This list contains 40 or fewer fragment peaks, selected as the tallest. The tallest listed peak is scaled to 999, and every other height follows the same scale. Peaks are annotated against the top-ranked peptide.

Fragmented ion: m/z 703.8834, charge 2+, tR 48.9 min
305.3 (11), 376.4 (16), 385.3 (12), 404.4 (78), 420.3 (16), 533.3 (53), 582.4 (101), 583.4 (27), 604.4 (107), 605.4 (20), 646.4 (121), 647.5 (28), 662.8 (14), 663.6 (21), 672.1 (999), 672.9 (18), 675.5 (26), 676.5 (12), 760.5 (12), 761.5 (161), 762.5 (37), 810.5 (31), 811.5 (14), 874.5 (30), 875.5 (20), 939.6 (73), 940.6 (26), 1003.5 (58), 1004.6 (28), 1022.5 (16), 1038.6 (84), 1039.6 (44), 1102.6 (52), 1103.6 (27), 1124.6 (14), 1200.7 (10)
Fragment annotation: 385.3 is y3 | 874.5 is y7 | 1003.5 is y8 | 404.4 is b1 | 533.3 is b2 | 875.5 is b5 | 1022.5 is b6 | 1102.6 is b7-NH3 | 646.4 is y5 or b3 | 761.5 is b4 or y6 | 1103.6 is b7-NH3 isotope
Top hit: (itraq8)-VELDNM(ox)PLR
Confidence: 0.99
Also possible: n/a
Modified residues: an iTRAQ 8-plex tag on the N-terminus and oxidation on M6
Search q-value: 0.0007
Precursor neutral mass: 1405.752 Da

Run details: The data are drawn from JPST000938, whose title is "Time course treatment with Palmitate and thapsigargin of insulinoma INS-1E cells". In terms of species, the sample is from Rattus rattus. Proteins were digested with trypsin. Setup: LTQ Orbitrap Velos, CID. MS2 resolution: low (0.5 m/z tolerance).